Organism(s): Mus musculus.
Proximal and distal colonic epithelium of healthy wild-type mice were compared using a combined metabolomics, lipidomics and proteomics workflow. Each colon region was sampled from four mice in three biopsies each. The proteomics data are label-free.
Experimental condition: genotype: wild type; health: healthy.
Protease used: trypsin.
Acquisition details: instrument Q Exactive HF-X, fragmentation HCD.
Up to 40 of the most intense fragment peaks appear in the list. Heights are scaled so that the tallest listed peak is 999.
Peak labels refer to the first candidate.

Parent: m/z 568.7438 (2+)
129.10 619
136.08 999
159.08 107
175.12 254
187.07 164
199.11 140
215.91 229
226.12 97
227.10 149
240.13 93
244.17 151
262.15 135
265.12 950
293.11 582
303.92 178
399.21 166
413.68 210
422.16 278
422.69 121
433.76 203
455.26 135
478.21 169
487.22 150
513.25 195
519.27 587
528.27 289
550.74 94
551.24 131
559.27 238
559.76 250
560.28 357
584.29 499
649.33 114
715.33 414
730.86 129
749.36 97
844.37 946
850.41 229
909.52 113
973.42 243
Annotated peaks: y(1) at 175.12, y(2) at 262.15, y(3) at 399.21, y(4) at 513.25, y(5) at 584.29, y(6) at 715.33, y(7) at 844.37, y(7)^2 at 422.69, y(8) at 973.42, b(2) at 293.11, b(3) at 422.16, y(7)-H2O^2 at 413.68, y(8)-H2O^2 at 478.21, a(2) at 265.12, imm. Y at 136.08
Top candidate: YEEMANHSR (confident)
Monoisotopic mass: 1135.4717 Da
Intensity explained: 55%
Cleavages seen: 8 of 8
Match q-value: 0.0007
From protein: Keratin, type II cytoskeletal 7 (Krt7, Q9DCV7)
Residues: 262-270